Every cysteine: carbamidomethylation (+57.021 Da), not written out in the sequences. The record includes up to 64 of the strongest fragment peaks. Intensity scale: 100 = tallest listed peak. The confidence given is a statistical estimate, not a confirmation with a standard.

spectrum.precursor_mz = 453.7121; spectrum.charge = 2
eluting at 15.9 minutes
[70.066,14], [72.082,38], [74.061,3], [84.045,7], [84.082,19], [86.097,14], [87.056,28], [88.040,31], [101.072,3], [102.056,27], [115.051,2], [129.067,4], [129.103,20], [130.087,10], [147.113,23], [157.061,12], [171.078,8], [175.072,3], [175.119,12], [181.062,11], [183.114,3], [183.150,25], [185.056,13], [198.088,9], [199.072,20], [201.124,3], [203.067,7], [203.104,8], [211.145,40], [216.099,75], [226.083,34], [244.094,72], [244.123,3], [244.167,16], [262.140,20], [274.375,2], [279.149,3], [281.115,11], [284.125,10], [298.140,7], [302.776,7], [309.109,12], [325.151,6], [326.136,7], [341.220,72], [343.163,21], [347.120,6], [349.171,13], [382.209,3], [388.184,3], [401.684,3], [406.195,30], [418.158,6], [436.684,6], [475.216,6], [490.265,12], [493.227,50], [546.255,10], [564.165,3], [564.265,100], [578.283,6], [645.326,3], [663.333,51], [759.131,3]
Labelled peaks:
y1: 147.113
y2: 262.140
y3: 349.171
y4: 406.195
y5: 493.227
y6: 564.265
y7: 663.333
b2: 244.094
b3: 343.163
y1-H2O: 129.103
y1-NH3: 130.087
y4-H2O: 388.184
y5-H2O: 475.216
y6-H2O: 546.255
y7-H2O: 645.326
b2-H2O: 226.083
b3-H2O: 325.151
b3-NH3: 326.136
a1: 87.056
a2: 216.099
int(SD-CO): 175.072
int(SD-H2O): 185.056
int(SD): 203.067
int(SGSD): 347.120
imm. V: 72.082
imm. E-H2O: 84.045
imm. K-NH3: 84.082
imm. D: 88.040
imm. E: 102.056
Candidate peptides: {"NEVASGSDK": 0.99}
PTMs: none
Molecular formula: C35H59N11O17
Precursor error: +0.7 ppm
Share of listed intensity explained: 66%
Bond coverage: 7 of 8
Source protein: Adenylate kinase 1 (Ak1, Q8IQG9)
Residues: 69-77
Neutral mass: 905.410 Da

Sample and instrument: The biological source of the sample is Drosophila melanogaster. Sample conditions: material: flight muscle. Proteolysis: trypsin. The spectra come from Q Exactive HF, and fragmentation was by HCD.